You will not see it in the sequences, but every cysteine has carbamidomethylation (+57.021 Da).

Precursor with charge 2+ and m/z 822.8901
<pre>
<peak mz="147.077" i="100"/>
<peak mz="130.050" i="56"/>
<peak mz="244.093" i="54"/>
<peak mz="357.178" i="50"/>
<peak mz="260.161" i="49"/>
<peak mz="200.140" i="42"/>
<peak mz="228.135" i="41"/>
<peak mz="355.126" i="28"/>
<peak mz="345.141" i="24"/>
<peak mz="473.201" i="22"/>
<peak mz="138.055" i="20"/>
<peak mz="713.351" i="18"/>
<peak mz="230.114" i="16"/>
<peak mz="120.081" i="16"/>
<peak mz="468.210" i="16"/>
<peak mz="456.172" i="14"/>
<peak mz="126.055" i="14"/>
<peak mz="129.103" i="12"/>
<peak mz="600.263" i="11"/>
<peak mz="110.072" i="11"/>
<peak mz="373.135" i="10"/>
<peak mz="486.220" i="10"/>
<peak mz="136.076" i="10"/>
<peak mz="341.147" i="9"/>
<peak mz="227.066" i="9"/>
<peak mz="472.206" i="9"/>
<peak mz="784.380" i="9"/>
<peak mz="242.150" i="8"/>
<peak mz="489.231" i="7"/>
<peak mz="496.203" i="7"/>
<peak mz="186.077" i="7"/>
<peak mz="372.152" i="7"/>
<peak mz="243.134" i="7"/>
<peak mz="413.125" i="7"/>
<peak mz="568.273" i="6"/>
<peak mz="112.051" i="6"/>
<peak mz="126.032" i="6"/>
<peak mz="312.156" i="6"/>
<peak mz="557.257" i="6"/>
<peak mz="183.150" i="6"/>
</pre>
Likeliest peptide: NLEDQLAETQDQLQ
Match probability: 99%
Formula: C67H109N19O29
Precursor mass error: +1.1 ppm
Share of listed intensity explained: 75%
Bond coverage: 8 of 13
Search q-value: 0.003
Protein's organism: Exaiptasia diaphana
Measured neutral mass: 1643.766 Da
Peptide ends: one end was not made by the enzyme
Residues the ladder does not order: N1-L2, E8-Q12
Fragment matches:
- y1, 147.077
- y2, 260.161
- b2, 228.135
- b3, 357.178
- b4, 472.206
- b5, 600.263
- b6, 713.351
- b7, 784.380
- y1-NH3, 130.050
- y2-H2O, 242.150
- y2-NH3, 243.134
- y4-NH3, 486.220
- a2, 200.140
- internal TQ, 230.114
- internal DQ, 244.093
- internal TQD, 345.141
- internal EDQ-H2O, 355.126
- internal QDQ, 372.152
- internal EDQ, 373.135
- internal TQDQ, 473.201

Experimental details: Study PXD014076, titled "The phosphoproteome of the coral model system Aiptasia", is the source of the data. Species: Exaiptasia diaphana. Experimental condition: material: whole anemones; extract: TiO2 phosphopeptide enrichment after high pH fractionation. Digestion of the proteins employed trypsin. Fragments with a clear isotope pattern were recalculated as singly charged ions.